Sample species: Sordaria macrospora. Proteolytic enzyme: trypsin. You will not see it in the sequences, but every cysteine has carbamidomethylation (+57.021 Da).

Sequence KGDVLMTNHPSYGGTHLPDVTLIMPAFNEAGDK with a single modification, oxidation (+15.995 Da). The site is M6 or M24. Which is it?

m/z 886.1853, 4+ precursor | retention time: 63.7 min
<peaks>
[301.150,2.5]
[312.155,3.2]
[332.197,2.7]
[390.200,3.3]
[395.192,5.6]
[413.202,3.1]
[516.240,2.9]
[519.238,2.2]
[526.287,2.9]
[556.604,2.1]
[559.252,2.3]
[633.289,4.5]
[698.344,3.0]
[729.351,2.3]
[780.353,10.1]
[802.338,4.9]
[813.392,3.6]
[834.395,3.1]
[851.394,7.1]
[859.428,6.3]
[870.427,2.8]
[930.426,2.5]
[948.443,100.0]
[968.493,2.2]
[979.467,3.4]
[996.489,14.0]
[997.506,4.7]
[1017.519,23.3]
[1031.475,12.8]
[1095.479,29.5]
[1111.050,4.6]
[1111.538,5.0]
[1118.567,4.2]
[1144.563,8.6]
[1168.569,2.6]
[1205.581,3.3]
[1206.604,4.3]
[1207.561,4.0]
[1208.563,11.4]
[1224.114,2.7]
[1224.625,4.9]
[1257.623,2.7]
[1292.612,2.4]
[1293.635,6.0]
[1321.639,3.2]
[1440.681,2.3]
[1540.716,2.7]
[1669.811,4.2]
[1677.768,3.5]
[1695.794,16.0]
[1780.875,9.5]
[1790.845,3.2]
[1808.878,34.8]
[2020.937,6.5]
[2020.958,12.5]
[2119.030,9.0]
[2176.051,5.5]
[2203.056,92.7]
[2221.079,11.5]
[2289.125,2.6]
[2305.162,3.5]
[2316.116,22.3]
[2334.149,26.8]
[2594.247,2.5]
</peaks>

site: M24 | peptide: KGDVLMTNHPSYGGTHLPDVTLIM[Oxidation]PAFNEAGDK. Localization to M24 is in line with y(10) at 1095.479, b(17) at 1808.878 and b(22) at 2334.149; localization to M6 is not.

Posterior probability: 0.99
Fragment ions: 301.150 (b(3)), 312.155 (PDV internal), 390.200 (y(4)), 413.202 (PDVT internal), 519.238 (y(5)), 526.287 (PDVTL internal), 559.252 (PAFNE internal), 633.289 (y(6)), 729.351 (b(14)^2+), 780.353 (y(7)), 851.394 (y(8)), 859.428 (b(8)), 930.426 (y(9)-18), 948.443 (y(9)), 968.493 (a(9)), 979.467 (b(9)-17), 996.489 (b(9)), 1031.475 (y(10)-64), 1095.479 (y(10)), 1111.050 (b(21)^2+), 1144.563 (y(11)-64), 1208.563 (y(11)), 1224.114 (b(23)^2+), 1224.625 (b(23)^2+ isotope), 1321.639 (y(12)), 1440.681 (b(14)-17), 1540.716 (b(15)-18), 1669.811 (y(31)-18^2+), 1677.768 (b(16)-18), 1695.794 (b(16)), 1780.875 (a(17)), 1790.845 (b(17)-18), 1808.878 (b(17)), 2020.958 (b(19)), 2203.056 (b(21)-18), 2221.079 (b(21)), 2316.116 (b(22)-18), 2334.149 (b(22)), 2594.247 (b(24))